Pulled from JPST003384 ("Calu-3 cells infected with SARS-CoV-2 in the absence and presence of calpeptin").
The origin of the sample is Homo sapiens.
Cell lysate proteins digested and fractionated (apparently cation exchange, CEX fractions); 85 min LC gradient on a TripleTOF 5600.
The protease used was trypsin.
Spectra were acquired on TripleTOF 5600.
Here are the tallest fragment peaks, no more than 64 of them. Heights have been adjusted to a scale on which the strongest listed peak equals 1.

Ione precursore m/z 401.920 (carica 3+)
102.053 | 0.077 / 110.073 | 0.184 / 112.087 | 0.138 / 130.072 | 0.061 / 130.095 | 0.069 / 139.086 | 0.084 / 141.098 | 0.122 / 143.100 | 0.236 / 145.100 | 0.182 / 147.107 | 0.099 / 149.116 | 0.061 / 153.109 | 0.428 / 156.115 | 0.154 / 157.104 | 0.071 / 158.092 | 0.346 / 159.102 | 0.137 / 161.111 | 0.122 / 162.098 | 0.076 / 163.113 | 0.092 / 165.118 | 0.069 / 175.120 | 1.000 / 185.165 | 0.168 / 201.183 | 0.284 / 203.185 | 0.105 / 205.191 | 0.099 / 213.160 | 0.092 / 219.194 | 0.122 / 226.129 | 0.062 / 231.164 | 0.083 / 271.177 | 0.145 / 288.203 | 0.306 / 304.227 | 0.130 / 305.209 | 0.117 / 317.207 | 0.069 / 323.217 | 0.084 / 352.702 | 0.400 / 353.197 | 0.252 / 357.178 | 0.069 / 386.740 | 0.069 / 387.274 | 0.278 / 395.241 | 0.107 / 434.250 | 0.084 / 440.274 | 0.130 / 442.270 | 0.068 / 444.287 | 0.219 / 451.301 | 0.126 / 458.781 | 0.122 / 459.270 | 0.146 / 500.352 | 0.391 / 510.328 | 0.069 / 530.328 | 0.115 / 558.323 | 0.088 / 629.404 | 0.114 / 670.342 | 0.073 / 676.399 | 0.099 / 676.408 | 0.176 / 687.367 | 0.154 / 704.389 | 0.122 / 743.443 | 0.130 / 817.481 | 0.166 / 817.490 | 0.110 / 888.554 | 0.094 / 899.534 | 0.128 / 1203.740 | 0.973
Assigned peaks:
112.09  imm R-NH3
158.09  y1-NH3
175.12  y1
231.16  b1^2
271.18  y2-NH3
288.20  y2
352.70  b3^2
357.18  internal-NEL
387.27  y3
458.78  b5^2
500.35  y4
558.32  b2-NH3
629.40  y5
676.41  a3
687.37  b3-NH3
704.39  b3
743.44  y6
817.48  b4
899.53  b5-NH3
Proposed peptide: (itraq8)-RNELVIR
Posterior probability: 99%
Formula: C45[13C]7H94N17[15N]O14
Share of listed intensity explained: 41%
Bond coverage: 6 of 6
Precursor neutral mass: 1202.738 Da
Order not fixed by the main ion series: none